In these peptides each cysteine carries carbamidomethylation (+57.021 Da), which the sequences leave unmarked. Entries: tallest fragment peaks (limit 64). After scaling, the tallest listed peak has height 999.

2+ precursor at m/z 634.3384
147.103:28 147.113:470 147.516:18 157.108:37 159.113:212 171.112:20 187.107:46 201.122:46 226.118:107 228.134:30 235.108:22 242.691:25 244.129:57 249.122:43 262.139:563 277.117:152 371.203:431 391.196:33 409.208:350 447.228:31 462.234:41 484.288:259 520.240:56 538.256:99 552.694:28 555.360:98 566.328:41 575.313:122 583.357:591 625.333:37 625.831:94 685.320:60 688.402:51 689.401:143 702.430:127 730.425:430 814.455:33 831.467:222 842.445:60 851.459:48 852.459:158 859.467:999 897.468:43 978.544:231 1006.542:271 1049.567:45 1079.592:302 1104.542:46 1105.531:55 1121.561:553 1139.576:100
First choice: RVDLVFEFDK
Est. probability: 99%
Modified residues: none | Elemental formula: C59H90N14O17 | Calculated mass: 1266.6608 Da | Precursor mass error: +1.1 ppm | Matched intensity: 77% | Backbone bonds with an ion: 7 of 9 | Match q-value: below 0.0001 | Protein match: Outer membrane protein assembly factor BamA (B9G79_11370, A0A1Z3N9I4) | Taxon: Bdellovibrio bacteriovorus | Precursor neutral mass: 1266.662 Da
Identified fragments: y1 147.11, y2 262.14, y3 409.21, y4 538.26, y5 685.32, y7 897.47, b3 371.20, b4 484.29, b5 583.36, b6 730.43, b7 859.47, b8 1006.54, b9 1121.56, y2-H2O 244.13, y3-H2O 391.20, y4-H2O 520.24, b5-NH3 566.33, b7-NH3 842.45, b9-NH3 1104.54, a5 555.36, a6 702.43, a7 831.47, a8 978.54, prec-H2O^2+ 625.33, int. FE-CO 249.12, int. FE 277.12
Probable second peptide in the scan: SVGGLYIIGTER [z=2] - b2 187.11, y4 462.23, y5 575.31, y6 688.40, y7 851.46

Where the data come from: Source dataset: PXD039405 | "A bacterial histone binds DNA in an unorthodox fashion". Recorded for this sample: organism: Bdellovibrio bacteriovorus; material: cells; extract: whole cell extract; method: Q Exactive, HCD, 120 min gradient. Proteolytic enzyme: trypsin. The data were collected using HCD fragmentation.